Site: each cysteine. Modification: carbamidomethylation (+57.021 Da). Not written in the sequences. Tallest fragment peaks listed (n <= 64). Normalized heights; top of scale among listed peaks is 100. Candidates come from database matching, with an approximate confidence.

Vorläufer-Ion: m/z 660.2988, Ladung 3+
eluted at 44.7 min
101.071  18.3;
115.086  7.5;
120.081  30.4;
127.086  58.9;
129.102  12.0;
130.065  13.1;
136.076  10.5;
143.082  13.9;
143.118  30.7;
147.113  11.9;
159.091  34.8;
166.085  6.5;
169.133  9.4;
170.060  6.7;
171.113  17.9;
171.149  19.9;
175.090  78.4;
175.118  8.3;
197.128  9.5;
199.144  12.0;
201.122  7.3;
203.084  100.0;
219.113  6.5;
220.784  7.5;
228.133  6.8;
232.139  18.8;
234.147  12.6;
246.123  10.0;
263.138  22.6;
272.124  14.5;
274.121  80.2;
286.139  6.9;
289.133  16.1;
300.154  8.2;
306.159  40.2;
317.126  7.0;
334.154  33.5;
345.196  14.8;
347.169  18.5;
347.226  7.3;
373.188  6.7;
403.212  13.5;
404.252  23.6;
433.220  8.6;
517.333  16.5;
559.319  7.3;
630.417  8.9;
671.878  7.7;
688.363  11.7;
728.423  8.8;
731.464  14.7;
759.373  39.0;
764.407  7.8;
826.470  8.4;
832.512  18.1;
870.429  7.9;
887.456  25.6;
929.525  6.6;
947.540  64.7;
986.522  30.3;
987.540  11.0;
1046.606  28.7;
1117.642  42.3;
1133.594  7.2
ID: AAEVGQGFWNCPCVPMR (confidence 0.90)
Modified residues: only the fixed ones | Calculated monoisotopic mass: 1977.8648 Da | Error: +4.9 ppm | Bond coverage: 5 of 16 | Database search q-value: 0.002 | Residues the ladder does not order: V4-V14
Fragment ions:
101.071	imm. Q
115.086	a2
120.081	imm. F
143.082	b2
159.091	imm. W
175.118	y1
272.124	b3
289.133	y2-NH3
306.159	y2
403.212	y3
Probable co-eluting peptide: AMAVDTTILGLSK, 2+, precursor 660.36. Ions: y1 147.113, b2 203.084, b3 274.121, y3 347.226, b4 373.188, y4 404.252, y5 517.333, y6 630.417, y7 731.464, y8 832.512, y9 947.540, y10 1046.606, y11 1117.642

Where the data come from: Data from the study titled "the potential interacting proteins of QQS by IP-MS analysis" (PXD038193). Sample organism: Arabidopsis thaliana. Sample details: material: anthers; time: flower stage 12-15; genotype: QQS overexpression (35S:QQS-Flag); extract: anti-FLAG immunoprecipitation. Digest: trypsin. Instrument: LTQ; fragmentation: HCD.